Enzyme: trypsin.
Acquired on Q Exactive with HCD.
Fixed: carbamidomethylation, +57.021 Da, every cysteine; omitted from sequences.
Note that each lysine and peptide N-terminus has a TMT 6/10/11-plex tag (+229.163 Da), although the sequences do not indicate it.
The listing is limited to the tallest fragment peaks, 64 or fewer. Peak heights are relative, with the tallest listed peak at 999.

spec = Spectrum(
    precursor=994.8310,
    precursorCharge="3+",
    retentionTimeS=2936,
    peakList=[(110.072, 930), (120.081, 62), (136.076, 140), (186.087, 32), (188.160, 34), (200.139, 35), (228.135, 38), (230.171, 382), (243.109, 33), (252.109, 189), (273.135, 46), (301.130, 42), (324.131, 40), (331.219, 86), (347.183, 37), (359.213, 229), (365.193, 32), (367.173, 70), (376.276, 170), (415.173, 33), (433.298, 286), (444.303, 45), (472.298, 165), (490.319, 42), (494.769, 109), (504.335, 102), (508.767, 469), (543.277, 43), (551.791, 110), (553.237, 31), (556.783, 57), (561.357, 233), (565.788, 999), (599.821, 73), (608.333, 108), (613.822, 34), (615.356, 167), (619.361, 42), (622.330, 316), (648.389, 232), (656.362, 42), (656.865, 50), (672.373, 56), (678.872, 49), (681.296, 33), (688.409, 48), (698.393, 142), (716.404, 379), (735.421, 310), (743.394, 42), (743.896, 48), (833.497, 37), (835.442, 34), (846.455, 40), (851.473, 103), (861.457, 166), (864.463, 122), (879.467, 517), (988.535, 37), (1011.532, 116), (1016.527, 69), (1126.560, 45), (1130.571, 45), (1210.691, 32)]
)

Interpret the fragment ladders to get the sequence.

The precursor's neutral mass is 2981.471 Da, given m/z 994.8310 and charge 3+.

For the y series, read from the C-terminus and start from water plus a proton (19.018):
y1 376.276: +357.258 = K(+229.16)
y2 433.298: +57.022 = G
y3 504.335: +71.037 = A
y4 561.357: +57.022 = G
y5 648.389: +87.032 = S
y6 735.421: +87.032 = S
y7 864.463: +129.042 = E
y8 1011.532: +147.069 = F
y9 1126.560: +115.028 = D
Gap from the last y ion to MH+: 1855.92 = a gap (residues unknown)

Stepping through the b ions from the N-terminus, beginning from a proton (1.007):
b1 359.213: +358.206 = E with the terminal +229.16
b2 472.298: +113.085 = L/I
b3 615.356: +143.058 = E(+14.02)
b4 716.404: +101.048 = T
b5 879.467: +163.063 = Y
b6 1016.527: +137.060 = H
b7 1130.571: +114.044 = N

b 1130.571 plus y 1126.560 differs from the neutral mass plus two protons by 726.35 = a gap (residues unknown)

Partial sequence: ELE[Methyl]TYHN{726.35}DFESSGAGK. Mass does not tell L from I, so L stands for either.

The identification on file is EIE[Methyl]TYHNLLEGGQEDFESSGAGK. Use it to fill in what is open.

LLEGGQE accounts for the 726.35 gap (calc. 726.355).
The peptide's calculated mass is 2981.466 Da.

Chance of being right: 0.90
Interpreted peaks: immonium H = 110.072; immonium F = 120.081; immonium Y = 136.076; int(GQ) = 186.087; int(NL-CO) = 200.139; int(NL) = 228.135; intact tag = 230.171; int(GGQ) = 243.109; int(HN) = 252.109; int(YH-CO) = 273.135; int(YH) = 301.130; a1 = 331.219; b1 = 359.213; int(HNL) = 365.193; y1 = 376.276; int(YHN) = 415.173; y2 = 433.298; a2 = 444.303; b2 = 472.298; y3 = 504.335; b6^2 = 508.767; b7-H2O^2 = 556.783; y4 = 561.357; b7^2 = 565.788; b8-NH3^2 = 613.822; b3 = 615.356; b8^2 = 622.330; y5 = 648.389; b9^2 = 678.872; a4 = 688.409; b4-H2O = 698.393; b4 = 716.404; y6 = 735.421; b10^2 = 743.394; b10^2 iso1 = 743.896; y7-H2O = 846.455; a5 = 851.473; b5-H2O = 861.457; y7 = 864.463; b5 = 879.467; a6 = 988.535; y8 = 1011.532; b6 = 1016.527; y9 = 1126.560; b7 = 1130.571